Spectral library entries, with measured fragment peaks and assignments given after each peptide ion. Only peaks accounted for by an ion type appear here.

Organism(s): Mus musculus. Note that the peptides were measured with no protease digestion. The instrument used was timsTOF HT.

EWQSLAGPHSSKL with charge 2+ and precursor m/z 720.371
[288.138, 110] = a(2)
[298.120, 224] = b(2)-H2O
[316.128, 78] = b(2)
[426.181, 228] = b(3)-H2O
[444.186, 137] = b(3)
[562.801, 123] = y(11)++
[626.299, 88] = b(5)-H2O
[654.818, 87] = b(12)++
[668.368, 232] = y(6)
[707.390, 107] = y(7)-H2O
[711.364, 788] = precursor-H2O++
[711.861, 1000] = precursor-NH3++
[715.338, 86] = b(6)
[725.396, 732] = y(7)
[772.361, 105] = b(7)
[909.523, 108] = y(9)
[996.545, 621] = y(10)
[1107.581, 78] = y(11)-NH3
[1124.603, 137] = y(11)
ID confidence: 99%